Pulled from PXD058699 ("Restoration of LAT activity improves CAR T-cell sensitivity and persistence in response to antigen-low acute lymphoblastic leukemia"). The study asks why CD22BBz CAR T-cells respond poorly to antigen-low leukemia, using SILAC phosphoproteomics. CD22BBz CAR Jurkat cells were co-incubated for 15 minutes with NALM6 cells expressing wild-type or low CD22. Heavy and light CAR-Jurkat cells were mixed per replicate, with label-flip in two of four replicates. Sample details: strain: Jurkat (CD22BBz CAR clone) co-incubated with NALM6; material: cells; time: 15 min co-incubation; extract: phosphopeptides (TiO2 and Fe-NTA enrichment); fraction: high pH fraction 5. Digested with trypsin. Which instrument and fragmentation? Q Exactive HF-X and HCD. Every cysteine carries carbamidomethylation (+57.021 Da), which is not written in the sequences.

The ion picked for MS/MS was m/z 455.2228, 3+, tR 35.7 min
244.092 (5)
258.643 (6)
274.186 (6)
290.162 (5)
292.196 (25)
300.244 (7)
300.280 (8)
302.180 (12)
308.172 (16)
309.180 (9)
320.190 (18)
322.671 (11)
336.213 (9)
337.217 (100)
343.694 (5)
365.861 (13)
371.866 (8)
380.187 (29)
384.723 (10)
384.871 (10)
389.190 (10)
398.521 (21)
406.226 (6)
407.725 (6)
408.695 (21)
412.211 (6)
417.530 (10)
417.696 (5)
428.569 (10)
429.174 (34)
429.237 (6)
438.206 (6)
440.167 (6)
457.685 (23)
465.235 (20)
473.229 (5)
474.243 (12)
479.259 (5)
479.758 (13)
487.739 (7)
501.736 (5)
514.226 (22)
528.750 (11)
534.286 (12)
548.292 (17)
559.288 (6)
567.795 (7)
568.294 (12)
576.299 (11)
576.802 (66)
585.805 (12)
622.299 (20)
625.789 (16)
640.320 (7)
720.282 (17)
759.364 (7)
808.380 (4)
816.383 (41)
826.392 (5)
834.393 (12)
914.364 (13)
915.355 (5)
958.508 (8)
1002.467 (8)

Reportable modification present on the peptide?
Yes, the peptide bears a heavy SILAC label on R5, phosphorylation on S6 and a SILAC label on K10.

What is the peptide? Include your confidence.
1. LGHFR[Label:13C(6)]S[Phospho]QDWK[Label:2H(4)], high, 99%

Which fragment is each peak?
290.162 b3-H2O | 308.172 b3 | 320.190 y2-NH3 | 337.217 y2 | 343.694 b6-H3PO4++ | 398.521 y8+++ | 406.226 y6-H3PO4++ | 407.725 b7-H3PO4++ | 417.530 y9+++ | 465.235 b8-H3PO4++ | 479.758 y7-H3PO4++ | 514.226 b8++ | 528.750 y7++ | 548.292 y8-H3PO4++ | 576.802 y9-H3PO4++ | 625.789 y9++ | 958.508 y7-H3PO4